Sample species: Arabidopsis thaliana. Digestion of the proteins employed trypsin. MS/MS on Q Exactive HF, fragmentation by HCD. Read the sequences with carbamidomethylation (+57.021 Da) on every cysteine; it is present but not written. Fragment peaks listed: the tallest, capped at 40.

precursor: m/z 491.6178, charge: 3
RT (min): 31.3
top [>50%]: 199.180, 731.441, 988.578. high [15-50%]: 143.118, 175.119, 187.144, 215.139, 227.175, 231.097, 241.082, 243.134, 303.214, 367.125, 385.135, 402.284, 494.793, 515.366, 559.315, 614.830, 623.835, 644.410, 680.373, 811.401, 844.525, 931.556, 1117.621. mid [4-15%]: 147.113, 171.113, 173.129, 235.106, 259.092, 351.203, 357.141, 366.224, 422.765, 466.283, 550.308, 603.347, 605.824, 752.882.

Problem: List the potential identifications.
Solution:
- ILEEGSLSELVRK: 99%

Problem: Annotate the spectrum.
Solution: {"147.113": "y1", "303.214": "y2", "402.284": "y3", "515.366": "y4", "644.410": "y5", "731.441": "y6", "366.224": "y6^2", "844.525": "y7", "422.765": "y7^2", "931.556": "y8", "466.283": "y8^2", "988.578": "y9", "494.793": "y9^2", "1117.621": "y10", "559.315": "y10^2", "623.835": "y11^2", "680.373": "y12^2", "227.175": "b2", "550.308": "y10-H2O^2", "614.830": "y11-H2O^2", "199.180": "a2", "215.139": "internal LE-CO", "231.097": "internal EE-CO", "241.082": "internal EE-H2O", "243.134": "internal LE", "259.092": "internal EE"}

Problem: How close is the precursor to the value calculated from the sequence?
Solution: Taking 491.6155 as the calculated m/z, the error equals +4.7 ppm.

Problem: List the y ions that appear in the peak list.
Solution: y1, y2, y3, y4, y5, y6, y7, y8, y9, y10, y11 and y12.

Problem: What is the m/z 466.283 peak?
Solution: Peak at m/z 466.283, assigned y8^2: the last 8 residues (SLSELVRK), charge 2+.

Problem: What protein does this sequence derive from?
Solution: Xylose isomerase (XYLA, Q9FKK7), residues 414 to 426 (not unique: other genes encoding it, 4).